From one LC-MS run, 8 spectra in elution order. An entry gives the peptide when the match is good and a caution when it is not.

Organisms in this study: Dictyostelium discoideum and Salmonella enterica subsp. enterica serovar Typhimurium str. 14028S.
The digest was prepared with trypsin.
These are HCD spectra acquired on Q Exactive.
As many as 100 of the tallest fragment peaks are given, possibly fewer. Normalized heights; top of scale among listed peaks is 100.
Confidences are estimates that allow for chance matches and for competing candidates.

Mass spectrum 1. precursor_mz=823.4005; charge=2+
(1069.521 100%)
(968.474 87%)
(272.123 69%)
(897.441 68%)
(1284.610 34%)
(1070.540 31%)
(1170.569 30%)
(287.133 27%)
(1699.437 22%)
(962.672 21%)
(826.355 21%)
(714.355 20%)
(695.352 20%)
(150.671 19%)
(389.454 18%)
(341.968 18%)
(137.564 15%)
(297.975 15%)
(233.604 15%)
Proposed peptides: {"TSTANTTATTTTTASSK via the M+1 peak": "90%"}
Molecular formula: C64H113N19O31
Cleavages seen: 6 of 16
Organism: Dictyostelium discoideum
Neutral mass: 1644.786 Da (M+1 peak)
Residues whose order the peaks leave open: T1-A4, T11-K17
Peak labels:
b3-H2O: 272.123
int. TAN: 287.133
y7: 695.352
y9: 897.441
y10: 968.474
y11: 1069.521
y12: 1170.569
y13: 1284.610

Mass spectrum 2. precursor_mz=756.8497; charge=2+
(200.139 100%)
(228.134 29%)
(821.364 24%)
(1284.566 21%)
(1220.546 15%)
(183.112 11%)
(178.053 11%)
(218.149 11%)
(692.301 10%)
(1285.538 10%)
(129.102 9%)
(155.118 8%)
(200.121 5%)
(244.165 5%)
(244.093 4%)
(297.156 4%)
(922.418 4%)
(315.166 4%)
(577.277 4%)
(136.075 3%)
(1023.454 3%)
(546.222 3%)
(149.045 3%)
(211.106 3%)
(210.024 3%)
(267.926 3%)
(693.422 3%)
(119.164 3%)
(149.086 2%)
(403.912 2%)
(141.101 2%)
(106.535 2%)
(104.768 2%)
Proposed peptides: {"NISSSTTPM[+15.9949]TAEEK via the M+1 peak": "90%"}
Molecular formula: C60H102N16O27S
Cleavages seen: 6 of 13
Organism: Dictyostelium discoideum
Neutral mass: 1511.685 Da (M+1 peak)
Residues whose order the peaks leave open: N1-I2, P8-M9, T10-K14
Peak labels:
y1-H2O: 129.102
a2: 200.139
b2-NH3: 211.106
b2: 228.134
b3-H2O: 297.156
b3: 315.166
int. PM[+15.9949]TAE: 546.222
y5: 577.277
y7: 821.364
y8: 922.418
y9: 1023.454
y12: 1284.566

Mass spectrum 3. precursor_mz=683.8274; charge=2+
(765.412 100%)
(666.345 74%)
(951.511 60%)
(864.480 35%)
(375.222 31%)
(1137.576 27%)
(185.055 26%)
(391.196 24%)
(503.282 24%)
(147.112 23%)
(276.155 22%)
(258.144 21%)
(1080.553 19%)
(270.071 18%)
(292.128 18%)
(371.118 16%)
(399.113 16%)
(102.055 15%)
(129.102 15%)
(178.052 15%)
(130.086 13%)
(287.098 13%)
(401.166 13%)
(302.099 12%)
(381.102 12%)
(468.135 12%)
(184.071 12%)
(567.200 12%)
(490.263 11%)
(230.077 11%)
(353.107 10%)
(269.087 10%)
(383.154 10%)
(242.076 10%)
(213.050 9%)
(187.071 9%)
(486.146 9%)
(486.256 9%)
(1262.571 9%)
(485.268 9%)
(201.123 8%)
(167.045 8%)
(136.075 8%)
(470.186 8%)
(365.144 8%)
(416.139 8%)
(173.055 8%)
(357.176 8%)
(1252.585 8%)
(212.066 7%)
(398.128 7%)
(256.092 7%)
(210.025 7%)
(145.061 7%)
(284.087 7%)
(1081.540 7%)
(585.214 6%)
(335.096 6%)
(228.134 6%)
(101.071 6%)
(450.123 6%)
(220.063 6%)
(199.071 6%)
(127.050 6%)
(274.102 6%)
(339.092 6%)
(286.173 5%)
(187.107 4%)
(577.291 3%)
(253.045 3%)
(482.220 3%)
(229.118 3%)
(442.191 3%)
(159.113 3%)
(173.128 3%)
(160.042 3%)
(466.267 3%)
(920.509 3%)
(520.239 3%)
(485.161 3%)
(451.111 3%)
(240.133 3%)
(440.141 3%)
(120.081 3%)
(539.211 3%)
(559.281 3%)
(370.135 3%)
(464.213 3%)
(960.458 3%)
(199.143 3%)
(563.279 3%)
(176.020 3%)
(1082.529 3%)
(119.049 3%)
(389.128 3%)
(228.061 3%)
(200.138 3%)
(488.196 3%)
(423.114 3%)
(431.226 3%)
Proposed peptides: {"NN[+0.9840]GESVVYQVEK": "98%"}
Molecular formula: C58H91N15O23
Cleavages seen: 10 of 11
Organism: Dictyostelium discoideum
Neutral mass: 1365.640 Da
Residues whose order the peaks leave open: N1-N2
Peak labels:
imm Q: 101.071
imm E: 102.055
y1-H2O: 129.102
y1-NH3: 130.086
imm Y: 136.075
int. N[+0.9840]G-CO: 145.061
y1: 147.112
int. SV-CO: 159.113
int. N[+0.9840]G: 173.055
int. GE: 187.071
int. SV: 187.107
int. VV: 199.143
int. QV-CO: 200.138
int. VE-CO: 201.123
b2-H2O: 212.066
b2-NH3: 213.050
int. QV: 228.134
int. VE: 229.118
b2: 230.077
int. GES-H2O: 256.092
y2-H2O: 258.144
b3-H2O: 269.087
b3-NH3: 270.071
int. GES: 274.102
y2: 276.155
int. N[+0.9840]GE-H2O: 284.087
int. SVV: 286.173
b3: 287.098
int. YQ: 292.128
int. N[+0.9840]GE: 302.099
int. QVE: 357.176
y3: 375.222
int. N[+0.9840]GES: 389.128
int. VYQ: 391.196
b4-H2O: 398.128
b4-NH3: 399.113
b4: 416.139
b5-H2O: 485.161
y4-H2O: 485.268
b5-NH3: 486.146
y4-NH3: 486.256
int. VVYQ: 490.263
y4: 503.282
int. YQVE: 520.239
b6-NH3: 585.214
y5: 666.345
y6: 765.412
y7: 864.480
y8: 951.511
y9: 1080.553
y10: 1137.576

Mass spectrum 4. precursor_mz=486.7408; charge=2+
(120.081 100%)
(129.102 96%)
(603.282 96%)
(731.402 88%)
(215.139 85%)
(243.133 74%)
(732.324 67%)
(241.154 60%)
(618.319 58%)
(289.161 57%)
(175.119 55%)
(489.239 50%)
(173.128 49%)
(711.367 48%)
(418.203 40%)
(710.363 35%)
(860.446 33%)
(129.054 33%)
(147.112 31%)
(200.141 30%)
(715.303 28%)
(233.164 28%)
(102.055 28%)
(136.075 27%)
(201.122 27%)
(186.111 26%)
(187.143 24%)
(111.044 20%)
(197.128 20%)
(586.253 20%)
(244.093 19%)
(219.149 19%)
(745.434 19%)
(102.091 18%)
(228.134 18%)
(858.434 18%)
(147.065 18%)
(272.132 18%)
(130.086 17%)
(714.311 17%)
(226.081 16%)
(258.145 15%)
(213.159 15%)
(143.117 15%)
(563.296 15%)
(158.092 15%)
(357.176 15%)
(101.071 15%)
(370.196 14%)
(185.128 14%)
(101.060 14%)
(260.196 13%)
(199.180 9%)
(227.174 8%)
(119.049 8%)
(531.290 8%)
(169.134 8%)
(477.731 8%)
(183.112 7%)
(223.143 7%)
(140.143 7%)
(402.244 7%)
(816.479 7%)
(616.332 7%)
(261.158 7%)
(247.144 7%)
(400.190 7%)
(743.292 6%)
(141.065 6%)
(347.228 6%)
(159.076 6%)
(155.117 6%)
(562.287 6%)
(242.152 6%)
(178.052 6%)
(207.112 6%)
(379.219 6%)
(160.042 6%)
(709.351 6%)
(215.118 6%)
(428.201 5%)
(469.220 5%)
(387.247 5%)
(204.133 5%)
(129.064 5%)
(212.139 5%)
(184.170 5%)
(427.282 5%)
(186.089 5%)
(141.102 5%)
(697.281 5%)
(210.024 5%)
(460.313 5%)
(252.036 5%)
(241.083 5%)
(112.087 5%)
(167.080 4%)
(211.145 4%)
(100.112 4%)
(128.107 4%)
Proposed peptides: {"[+27.9949]-VLENAEGGR": "85%"}
Molecular formula: C39H65N13O16
Cleavages seen: 6 of 8
Organism: Dictyostelium discoideum
Neutral mass: 971.467 Da
Residues whose order the peaks leave open: V1-L2
Peak labels:
imm E: 102.055
imm R-NH3: 112.087
y1-NH3: 158.092
y1: 175.119
a2: 213.159
b2-H2O: 223.143
int. EGG-H2O: 226.081
b2: 241.154
int. EGG: 244.093
y3-NH3: 272.132
y3: 289.161
int. LEN: 357.176
b3: 370.196
y4-H2O: 400.190
y4: 418.203
prec-H2O^2: 477.731
y5: 489.239
y6-NH3: 586.253
y6: 603.282
y7-H2O: 714.311
y7-NH3: 715.303
y7: 732.324

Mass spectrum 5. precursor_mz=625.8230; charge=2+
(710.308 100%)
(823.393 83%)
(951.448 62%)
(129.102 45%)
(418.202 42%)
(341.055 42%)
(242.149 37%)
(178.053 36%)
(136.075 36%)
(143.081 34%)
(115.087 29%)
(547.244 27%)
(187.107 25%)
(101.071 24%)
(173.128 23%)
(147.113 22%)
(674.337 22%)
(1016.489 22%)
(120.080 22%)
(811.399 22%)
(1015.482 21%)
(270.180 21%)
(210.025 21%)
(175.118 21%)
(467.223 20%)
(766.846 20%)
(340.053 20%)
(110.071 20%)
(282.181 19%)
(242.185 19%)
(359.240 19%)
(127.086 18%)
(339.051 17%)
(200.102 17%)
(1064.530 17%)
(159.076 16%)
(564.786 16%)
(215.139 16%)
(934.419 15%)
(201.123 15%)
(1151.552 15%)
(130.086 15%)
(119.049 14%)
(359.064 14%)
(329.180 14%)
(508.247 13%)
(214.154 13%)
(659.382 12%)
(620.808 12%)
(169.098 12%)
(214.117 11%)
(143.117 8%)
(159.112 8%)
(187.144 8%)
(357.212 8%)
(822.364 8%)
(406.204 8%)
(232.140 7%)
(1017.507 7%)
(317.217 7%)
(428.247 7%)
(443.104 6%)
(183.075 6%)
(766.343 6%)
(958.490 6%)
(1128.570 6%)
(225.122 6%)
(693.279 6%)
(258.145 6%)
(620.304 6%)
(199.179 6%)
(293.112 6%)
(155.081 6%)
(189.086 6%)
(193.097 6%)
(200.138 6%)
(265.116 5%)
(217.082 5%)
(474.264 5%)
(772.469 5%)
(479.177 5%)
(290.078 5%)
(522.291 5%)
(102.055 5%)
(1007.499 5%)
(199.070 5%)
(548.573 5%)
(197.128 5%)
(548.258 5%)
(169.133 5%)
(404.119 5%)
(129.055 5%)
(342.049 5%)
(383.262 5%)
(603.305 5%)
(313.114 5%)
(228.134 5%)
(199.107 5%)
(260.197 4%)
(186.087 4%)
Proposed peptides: {"VSIQIYEGE[+57.0215]R": "70%"}
Neutral mass: 1249.631 Da
Peak labels:
imm Q: 101.071
imm E: 102.055
imm Y: 136.075
a2: 159.112
b2-H2O: 169.098
y1: 175.118
b2: 187.107
b3-H2O: 282.181
int. SIQ: 329.180
y3: 418.202
b4: 428.247
y7-H2O^2: 467.223
y4: 547.244
y5-NH3: 693.279
y5: 710.308
y6: 823.393
y7-NH3: 934.419
y7: 951.448
y8: 1064.530
y9: 1151.552

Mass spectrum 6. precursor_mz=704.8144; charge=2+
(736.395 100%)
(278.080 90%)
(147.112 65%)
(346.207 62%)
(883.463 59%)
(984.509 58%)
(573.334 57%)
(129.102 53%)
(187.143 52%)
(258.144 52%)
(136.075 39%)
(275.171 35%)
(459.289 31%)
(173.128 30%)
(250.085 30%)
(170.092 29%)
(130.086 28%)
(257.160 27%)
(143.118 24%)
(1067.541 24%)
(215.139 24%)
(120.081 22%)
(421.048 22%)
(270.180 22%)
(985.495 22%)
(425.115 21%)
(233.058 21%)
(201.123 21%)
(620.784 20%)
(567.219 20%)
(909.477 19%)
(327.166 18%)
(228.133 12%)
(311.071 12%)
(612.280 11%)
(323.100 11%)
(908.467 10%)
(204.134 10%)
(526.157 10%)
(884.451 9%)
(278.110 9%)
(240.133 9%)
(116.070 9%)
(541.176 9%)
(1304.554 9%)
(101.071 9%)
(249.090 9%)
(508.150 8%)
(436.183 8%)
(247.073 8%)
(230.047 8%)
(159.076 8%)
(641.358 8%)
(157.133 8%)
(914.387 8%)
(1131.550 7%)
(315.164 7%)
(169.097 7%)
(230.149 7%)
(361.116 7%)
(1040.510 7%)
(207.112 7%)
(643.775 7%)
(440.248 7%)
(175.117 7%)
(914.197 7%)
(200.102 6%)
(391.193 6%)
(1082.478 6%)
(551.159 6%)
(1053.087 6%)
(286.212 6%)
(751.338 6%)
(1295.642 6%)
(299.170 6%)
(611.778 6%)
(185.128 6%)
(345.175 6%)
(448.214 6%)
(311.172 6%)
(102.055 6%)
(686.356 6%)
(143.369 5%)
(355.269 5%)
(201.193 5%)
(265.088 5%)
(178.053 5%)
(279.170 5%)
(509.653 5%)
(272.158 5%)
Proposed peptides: {"NM[+31.9898]M[+15.9949]TFYNLAQK": "80%"}
Neutral mass: 1407.614 Da
Peak labels:
imm Q: 101.071
imm F: 120.081
y1-H2O: 129.102
y1-NH3: 130.086
imm Y: 136.075
y1: 147.112
int. LA-CO: 157.133
int. LA: 185.128
int. AQ: 200.102
int. NL: 228.133
int. M[+15.9949]T: 249.090
a2: 250.085
y2-H2O: 257.160
y2-NH3: 258.144
y2: 275.171
b2: 278.080
int. YN: 278.110
int. NLA: 299.170
int. M[+31.9898]M[+15.9949]: 311.071
y3: 346.207
b3-CH4SO: 361.116
int. YNL: 391.193
b3: 425.115
y4: 459.289
b4-H2O: 508.150
b4: 526.157
y5: 573.334
y6: 736.395
y7: 883.463
y8: 984.509
y9-CH4SO: 1067.541
y9: 1131.550

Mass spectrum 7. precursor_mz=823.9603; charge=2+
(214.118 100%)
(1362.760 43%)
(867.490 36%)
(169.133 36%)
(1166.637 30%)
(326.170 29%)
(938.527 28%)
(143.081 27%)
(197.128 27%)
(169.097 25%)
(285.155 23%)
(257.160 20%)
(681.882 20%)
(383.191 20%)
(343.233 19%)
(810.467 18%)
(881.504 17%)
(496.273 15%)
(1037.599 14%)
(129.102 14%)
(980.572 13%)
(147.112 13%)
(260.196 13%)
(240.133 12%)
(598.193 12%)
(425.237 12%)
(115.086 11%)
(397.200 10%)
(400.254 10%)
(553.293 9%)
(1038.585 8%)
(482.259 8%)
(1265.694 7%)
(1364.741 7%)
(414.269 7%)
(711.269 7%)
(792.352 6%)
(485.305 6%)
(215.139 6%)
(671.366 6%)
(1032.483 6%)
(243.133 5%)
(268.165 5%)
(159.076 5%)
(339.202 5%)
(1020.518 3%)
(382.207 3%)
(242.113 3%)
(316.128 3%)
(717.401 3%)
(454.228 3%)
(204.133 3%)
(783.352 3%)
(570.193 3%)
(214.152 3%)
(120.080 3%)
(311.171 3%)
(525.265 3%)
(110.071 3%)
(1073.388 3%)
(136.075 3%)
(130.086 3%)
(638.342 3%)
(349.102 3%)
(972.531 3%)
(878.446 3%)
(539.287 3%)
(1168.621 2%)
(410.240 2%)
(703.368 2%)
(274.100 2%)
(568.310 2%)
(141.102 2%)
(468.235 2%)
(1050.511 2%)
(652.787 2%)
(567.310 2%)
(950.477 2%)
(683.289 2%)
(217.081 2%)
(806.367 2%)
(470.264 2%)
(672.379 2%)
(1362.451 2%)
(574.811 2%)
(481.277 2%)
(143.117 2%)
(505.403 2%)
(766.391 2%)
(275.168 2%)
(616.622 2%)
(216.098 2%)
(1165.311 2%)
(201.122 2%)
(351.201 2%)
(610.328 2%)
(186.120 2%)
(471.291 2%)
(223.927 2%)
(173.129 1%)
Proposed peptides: {"AAAAPVEVAPVE[+57.0215]AAPVK": "90%"}
Molecular formula: C74H123N19O23
Cleavages seen: 13 of 16
Organism: Dictyostelium discoideum
Neutral mass: 1645.906 Da
Residues whose order the peaks leave open: P10-V11, P15-V16
Peak labels:
a2: 115.086
y1-H2O: 129.102
y1-NH3: 130.086
int. AP-CO: 141.102
b2: 143.081
y1: 147.112
int. AP: 169.097
int. PV-CO: 169.133
a3: 186.120
int. PV: 197.128
b3: 214.118
int. AAP: 240.133
a4: 257.160
int. APV: 268.165
b4: 285.155
int. AAAP: 311.171
int. PVE: 326.170
int. AAPV: 339.202
y3: 343.233
b5: 382.207
int. PVE[+57.0215]: 383.191
y4: 414.269
int. PVEV: 425.237
int. APVE[+57.0215]: 454.228
b6: 481.277
y5: 485.305
int. PVEVA: 496.273
int. PVE[+57.0215]AA: 525.265
y11-H2O^2: 574.811
y6: 671.366
y13^2: 681.882
y14^2: 717.401
y8: 867.490
y9: 938.527
y10: 1037.599
y11: 1166.637
y12: 1265.694
y13: 1362.760

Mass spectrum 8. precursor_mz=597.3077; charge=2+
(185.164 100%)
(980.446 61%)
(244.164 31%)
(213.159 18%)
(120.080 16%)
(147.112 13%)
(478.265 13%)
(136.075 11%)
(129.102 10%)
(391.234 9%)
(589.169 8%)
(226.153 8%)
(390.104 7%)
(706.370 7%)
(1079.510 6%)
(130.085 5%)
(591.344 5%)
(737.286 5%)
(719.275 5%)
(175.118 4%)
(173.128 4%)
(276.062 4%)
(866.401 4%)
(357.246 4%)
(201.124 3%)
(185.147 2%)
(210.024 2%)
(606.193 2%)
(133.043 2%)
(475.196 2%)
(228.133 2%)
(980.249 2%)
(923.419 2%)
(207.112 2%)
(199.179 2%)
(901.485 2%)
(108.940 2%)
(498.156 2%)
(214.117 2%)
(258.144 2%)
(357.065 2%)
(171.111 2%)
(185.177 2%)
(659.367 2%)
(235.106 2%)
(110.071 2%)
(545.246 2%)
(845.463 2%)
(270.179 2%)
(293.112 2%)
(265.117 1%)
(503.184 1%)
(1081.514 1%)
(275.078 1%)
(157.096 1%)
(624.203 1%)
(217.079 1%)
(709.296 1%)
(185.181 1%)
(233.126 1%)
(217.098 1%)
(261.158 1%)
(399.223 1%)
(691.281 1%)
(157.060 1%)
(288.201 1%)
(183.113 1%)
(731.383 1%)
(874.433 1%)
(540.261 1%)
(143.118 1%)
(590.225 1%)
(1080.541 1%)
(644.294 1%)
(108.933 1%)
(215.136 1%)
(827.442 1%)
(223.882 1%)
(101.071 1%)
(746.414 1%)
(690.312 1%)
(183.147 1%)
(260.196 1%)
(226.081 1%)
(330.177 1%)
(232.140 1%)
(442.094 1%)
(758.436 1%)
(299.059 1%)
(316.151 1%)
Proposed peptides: {"LVGGC[+57.0215]DISFPK via the M+1 peak": "99%"}
Molecular formula: C53H85N13O16S
Cleavages seen: 10 of 10
Organism: Dictyostelium discoideum
Neutral mass: 1192.601 Da (M+1 peak)
Residues whose order the peaks leave open: none
Peak labels:
imm F: 120.080
y1-H2O: 129.102
y1-NH3: 130.085
imm C(cam): 133.043
y1: 147.112
int. VG: 157.096
int. IS-CO: 173.128
int. IS-H2O: 183.113
a2: 185.164
int. IS: 201.124
int. SF-CO: 207.112
b2: 213.159
int. VGG: 214.117
int. SF-H2O: 217.098
y2-H2O: 226.153
int. SF: 235.106
y2: 244.164
b3: 270.179
int. GGC[+57.0215]: 275.078
int. C[+57.0215]D: 276.062
int. DIS: 316.151
int. GGC[+57.0215]D: 390.104
y3: 391.234
y4: 478.265
y10^2: 540.261
y5: 591.344
y6: 706.370
y7: 866.401
y8: 923.419
y9: 980.446
y10: 1079.510